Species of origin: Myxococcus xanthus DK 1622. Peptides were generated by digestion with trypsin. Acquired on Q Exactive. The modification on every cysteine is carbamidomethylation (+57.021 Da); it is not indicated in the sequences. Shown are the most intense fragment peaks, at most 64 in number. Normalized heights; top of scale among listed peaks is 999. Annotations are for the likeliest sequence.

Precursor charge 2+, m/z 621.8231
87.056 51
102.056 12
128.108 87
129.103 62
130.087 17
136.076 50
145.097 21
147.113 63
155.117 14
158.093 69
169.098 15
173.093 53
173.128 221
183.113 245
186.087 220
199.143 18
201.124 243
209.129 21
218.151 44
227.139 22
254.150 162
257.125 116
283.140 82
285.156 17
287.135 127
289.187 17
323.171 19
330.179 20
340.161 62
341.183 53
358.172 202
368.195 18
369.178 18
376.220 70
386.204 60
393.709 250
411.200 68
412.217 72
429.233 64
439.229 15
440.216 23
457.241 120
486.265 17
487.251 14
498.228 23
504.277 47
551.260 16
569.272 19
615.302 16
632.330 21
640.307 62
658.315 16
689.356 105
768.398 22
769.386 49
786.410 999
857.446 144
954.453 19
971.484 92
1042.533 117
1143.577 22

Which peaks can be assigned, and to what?
147.113 y1 +K; 218.151 y2 +A; 289.187 y3 +A; 376.220 y4 +S; 504.277 y5 +Q; 632.330 y6 +Q; 689.356 y7 +G; 786.410 y8 +P; 393.709 y8^2; 857.446 y9 +A; 429.233 y9^2; 971.484 y10 +N; 1042.533 y11 +A; 1143.577 y12 +T; 201.124 b2 +VT; 386.204 b4 +AN; 457.241 b5 +A; 954.453 b10; 129.103 y1-H2O; 130.087 y1-NH3; 486.265 y5-H2O; 487.251 y5-NH3; 615.302 y6-NH3; 768.398 y8-H2O; 769.386 y8-NH3; 183.113 b2-H2O; 254.150 b3-H2O; 368.195 b4-H2O; 369.178 b4-NH3; 439.229 b5-H2O; 440.216 b5-NH3; 173.128 a2; 145.097 internal TA-CO; 158.093 internal AN-CO; 169.098 internal AP; 173.093 internal TA; 186.087 internal AN; 257.125 internal QQ; 283.140 internal NAP; 287.135 internal TAN; 340.161 internal NAPG; 358.172 internal TANA; 411.200 internal PGQQ; 498.228 internal PGQQS; 569.272 internal PGQQSA; 87.056 imm(N)

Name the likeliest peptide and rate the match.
{"VTANAPGQQSAAK": "99%"}

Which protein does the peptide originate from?
Serine/threonine protein kinase (MXAN_4700, Q1D3A7), residues 668 to 680.

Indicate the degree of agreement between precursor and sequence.
The m/z should be 621.8255 in theory, so the error is -3.8 ppm.

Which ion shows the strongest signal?
Peak at m/z 786.410, assigned y8: the last 8 residues (PGQQSAAK), charge 1+.

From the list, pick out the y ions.
y1, y2, y3, y4, y5, y6, y7, y8, y9, y10, y11 and y12.